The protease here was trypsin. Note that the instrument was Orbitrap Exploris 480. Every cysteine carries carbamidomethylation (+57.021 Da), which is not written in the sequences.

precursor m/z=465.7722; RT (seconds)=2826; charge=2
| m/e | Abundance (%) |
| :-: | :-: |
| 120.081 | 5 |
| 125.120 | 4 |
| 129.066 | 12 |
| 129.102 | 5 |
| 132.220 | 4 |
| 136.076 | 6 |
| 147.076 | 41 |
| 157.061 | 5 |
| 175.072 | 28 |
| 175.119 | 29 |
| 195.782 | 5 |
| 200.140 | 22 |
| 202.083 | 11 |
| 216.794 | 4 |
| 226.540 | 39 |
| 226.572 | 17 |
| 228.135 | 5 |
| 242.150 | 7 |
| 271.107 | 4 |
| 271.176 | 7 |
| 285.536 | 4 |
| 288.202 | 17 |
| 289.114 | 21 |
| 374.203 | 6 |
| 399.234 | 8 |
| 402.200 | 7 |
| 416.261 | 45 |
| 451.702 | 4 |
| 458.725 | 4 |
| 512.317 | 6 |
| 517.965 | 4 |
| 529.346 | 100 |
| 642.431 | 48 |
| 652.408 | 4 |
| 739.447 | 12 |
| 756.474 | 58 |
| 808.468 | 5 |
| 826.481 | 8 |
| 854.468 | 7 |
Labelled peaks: [(175.119, "y1 +R"), (416.261, "y4 +GLA"), (529.346, "y5 +L"), (642.431, "y6 +L"), (202.083, "b2 +NS"), (289.114, "b3 +S"), (402.200, "b4 +L"), (399.234, "y4-NH3"), (512.317, "y5-NH3"), (271.107, "b3-H2O"), (374.203, "a4"), (147.076, "internal SS-CO"), (157.061, "internal SS-H2O"), (175.072, "internal SS"), (242.150, "internal GLA")]
Putative peptide: NSSLLGLAR 0.80; else SNSLLLQR 0.05
The fragments do not clearly separate these candidates.